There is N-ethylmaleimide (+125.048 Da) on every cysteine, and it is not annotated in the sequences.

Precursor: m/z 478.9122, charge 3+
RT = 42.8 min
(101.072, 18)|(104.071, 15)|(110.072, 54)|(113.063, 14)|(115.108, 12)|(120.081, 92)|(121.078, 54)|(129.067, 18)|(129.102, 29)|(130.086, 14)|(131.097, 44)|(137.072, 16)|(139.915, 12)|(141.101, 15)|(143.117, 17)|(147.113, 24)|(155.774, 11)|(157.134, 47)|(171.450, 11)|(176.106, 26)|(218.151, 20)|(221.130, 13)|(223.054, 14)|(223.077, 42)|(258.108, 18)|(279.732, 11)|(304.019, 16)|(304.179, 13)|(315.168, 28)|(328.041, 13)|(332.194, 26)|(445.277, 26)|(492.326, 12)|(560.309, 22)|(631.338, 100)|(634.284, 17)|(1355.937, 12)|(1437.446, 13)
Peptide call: FTGAEQAVADINAK
Match confidence: 99%
Also possible: none
Modified residues: none; Formula: C62H99N17O22; Precursor mass error: -0.2 ppm; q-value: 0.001; Neutral mass: 1433.715 Da; Cleavage: one end was not made by the enzyme; Order not fixed by the main ion series: F1-Q6, A7-V8
Peak annotations: 147.11: y1; 218.15: y2; 332.19: y3; 445.28: y4; 560.31: y5; 631.34: y6; 634.28: b6; 129.10: y1-H2O; 130.09: y1-NH3; 315.17: y3-NH3; 221.13: a2; 258.11: internal GAE; 101.07: imm. Q; 120.08: imm. F

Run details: The sample comes from Escherichia coli. Sample conditions: material: periplasmic proteins; medium: M9 medium; mixed: unlabeled and 15N-labeled cells; fraction: 7. Cleavage enzyme: trypsin. Instrument: Q Exactive, HCD.